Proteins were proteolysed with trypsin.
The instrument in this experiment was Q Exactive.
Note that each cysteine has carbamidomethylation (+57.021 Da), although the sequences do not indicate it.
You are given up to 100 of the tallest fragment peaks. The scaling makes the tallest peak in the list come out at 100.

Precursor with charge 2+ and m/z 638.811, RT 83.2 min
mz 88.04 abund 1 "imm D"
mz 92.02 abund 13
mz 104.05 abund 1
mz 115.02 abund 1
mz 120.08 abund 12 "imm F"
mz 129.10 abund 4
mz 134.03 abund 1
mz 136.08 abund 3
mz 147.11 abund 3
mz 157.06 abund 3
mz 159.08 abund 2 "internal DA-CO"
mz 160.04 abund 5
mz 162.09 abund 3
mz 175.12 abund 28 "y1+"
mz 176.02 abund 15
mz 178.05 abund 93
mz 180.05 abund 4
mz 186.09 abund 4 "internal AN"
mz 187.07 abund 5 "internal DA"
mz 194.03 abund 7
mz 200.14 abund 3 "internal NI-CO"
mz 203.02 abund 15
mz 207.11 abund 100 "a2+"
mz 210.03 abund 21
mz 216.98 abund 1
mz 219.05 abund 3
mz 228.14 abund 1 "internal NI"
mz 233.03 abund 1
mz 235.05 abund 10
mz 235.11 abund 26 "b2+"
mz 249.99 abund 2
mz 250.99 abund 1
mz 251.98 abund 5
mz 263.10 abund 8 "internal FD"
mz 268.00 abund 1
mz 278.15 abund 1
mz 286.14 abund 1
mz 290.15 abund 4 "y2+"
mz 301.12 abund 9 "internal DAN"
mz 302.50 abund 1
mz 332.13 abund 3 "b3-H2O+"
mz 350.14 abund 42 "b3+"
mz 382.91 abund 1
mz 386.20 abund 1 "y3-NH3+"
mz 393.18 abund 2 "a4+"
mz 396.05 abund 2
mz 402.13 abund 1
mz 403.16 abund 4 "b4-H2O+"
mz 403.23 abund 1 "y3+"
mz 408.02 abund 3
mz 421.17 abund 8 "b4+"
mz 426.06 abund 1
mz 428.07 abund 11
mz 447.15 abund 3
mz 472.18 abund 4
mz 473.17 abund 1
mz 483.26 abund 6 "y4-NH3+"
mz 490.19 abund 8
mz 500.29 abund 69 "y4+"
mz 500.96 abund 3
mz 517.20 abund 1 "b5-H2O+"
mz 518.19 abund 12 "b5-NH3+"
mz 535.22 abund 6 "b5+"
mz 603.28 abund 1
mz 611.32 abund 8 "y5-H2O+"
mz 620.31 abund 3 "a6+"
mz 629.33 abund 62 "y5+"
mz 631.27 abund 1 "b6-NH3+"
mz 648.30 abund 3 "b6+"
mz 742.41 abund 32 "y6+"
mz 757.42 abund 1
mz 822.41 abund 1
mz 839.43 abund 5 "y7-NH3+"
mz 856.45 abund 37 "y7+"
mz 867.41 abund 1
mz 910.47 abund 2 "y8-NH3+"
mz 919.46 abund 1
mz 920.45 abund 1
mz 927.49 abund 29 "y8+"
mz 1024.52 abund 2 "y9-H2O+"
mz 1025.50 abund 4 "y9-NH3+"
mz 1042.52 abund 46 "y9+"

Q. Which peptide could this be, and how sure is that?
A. SFDANIEPLDR
Est. probability: 99%

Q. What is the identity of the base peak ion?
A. The identity of the m/z 207.11 peak is a2+: the first 2 residues (SF), charge 1+, minus CO.

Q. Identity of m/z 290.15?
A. mz=290.15; ion=y2+; description=the last 2 residues (DR), charge 1+